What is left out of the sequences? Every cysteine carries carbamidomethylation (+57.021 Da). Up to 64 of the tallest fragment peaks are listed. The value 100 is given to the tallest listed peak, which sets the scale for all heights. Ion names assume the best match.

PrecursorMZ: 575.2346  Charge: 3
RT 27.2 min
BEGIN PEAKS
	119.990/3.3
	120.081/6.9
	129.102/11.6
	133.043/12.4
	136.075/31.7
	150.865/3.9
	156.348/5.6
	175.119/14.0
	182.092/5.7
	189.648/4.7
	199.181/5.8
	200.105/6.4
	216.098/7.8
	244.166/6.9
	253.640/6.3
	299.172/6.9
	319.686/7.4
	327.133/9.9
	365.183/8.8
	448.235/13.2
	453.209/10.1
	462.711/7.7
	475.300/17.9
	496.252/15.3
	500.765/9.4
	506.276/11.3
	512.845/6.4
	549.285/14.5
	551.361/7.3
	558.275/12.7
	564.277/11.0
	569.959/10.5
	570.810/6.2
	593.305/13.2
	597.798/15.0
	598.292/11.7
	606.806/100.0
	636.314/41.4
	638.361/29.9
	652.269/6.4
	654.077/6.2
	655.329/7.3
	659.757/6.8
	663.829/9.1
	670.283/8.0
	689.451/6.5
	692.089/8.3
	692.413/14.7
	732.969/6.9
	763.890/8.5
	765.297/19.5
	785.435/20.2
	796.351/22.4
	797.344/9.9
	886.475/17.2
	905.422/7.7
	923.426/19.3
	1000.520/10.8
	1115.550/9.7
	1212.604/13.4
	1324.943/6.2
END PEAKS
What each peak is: 636.314 (y5) | 136.075 (immonium Y) | 796.351 (y6) | 765.297 (b6) | 549.285 (y4) | 175.119 (y1) | 448.235 (y3) | 133.043 (a1)
Candidate sequences:
  CKEMSEYCSTLCR: almost certain
Mods: only the fixed ones; Molecular formula: C67H110N20O25S4; Calculated mass: 1722.6834 Da; Mass error: -0.8 ppm; Organism: Homo sapiens; Order taken from the database: C1-E6, L11-C12

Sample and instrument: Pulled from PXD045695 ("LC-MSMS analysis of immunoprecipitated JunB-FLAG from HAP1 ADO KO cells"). Sample from Homo sapiens. Proteins were digested with trypsin. Acquired on Orbitrap Eclipse with HCD.